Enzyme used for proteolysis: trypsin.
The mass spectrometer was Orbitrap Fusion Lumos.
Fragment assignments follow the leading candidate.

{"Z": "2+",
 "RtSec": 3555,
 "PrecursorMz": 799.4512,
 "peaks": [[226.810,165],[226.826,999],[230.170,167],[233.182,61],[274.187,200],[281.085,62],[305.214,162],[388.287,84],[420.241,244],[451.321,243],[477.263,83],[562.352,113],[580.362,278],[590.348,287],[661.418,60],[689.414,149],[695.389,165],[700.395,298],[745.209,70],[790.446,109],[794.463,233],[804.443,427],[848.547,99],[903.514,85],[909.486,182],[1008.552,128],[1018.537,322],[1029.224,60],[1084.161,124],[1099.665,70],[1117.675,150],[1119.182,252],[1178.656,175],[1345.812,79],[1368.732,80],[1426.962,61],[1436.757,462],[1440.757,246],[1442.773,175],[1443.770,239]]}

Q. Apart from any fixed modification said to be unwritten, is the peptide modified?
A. Yes, it is modified: a TMTpro tag on the N-terminus and a TMTpro tag on K9.

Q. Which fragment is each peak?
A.
ion	m/z
y1 +K(tmtpro)	451.321
y2 +E	580.362
y3 +D	695.389
y4 +V	794.463
y5 +D	909.486
y6 +V	1008.552
y8 +GL	1178.656
b1 +(tmtpro)-D	420.241
b2 +G	477.263
b3 +L	590.348
b4 +V	689.414
b5 +D	804.443
b6 +V	903.514
b7 +D	1018.537
a3	562.352
a4	661.418
parent-H2O++	790.446
tag ion	305.214

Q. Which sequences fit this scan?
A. (tmtpro)-DGLVDVDEK(tmtpro)
Reliability: 99%

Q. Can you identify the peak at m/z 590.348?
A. m/z 590.348, ion b3, the first 3 residues (DGL), charge 1+.

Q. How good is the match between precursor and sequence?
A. Computed m/z 799.4501, giving +1.4 ppm error.

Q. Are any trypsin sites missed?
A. Missed cleavages: none.